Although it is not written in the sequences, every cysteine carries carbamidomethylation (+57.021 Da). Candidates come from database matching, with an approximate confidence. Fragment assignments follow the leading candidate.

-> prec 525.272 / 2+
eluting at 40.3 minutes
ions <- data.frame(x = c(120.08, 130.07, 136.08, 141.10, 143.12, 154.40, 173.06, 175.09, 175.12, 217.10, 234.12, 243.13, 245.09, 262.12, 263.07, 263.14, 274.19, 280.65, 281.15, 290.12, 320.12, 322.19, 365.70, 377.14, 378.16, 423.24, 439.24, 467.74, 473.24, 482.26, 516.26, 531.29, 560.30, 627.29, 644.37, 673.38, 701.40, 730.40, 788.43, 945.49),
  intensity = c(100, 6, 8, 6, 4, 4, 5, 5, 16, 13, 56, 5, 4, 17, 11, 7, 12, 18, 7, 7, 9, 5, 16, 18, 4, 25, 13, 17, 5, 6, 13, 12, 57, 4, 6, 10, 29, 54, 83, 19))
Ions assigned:
175.12: y1 +R
274.19: y2 +V
531.29: y4 +QE
644.37: y5 +L
701.40: y6 +G
788.43: y7 +S
262.12: b2 +NF
245.09: b2-17
234.12: a2
120.08: immonium F
Call: NFSGLQEVR
Est. probability: 99%
Theoretical neutral mass: 1048.5302 Da
Explained intensity: 47%
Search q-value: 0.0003
Source protein: Uricase (AO090011000588, Q2U050)
Position in protein: 191-199
Organism: Aspergillus oryzae
Residues the ladder does not order: N1-F2, Q6-E7

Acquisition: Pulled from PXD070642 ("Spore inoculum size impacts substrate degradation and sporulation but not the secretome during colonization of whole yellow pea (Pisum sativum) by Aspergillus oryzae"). The study's record names Lathyrus oleraceus and Aspergillus oryzae RIB40. The sample: material: aqueous extract of colonized pea; time: 7 days; medium: whole yellow pea (solid-state fermentation). Digestion was done with trypsin. Instrument used: Orbitrap Exploris 480.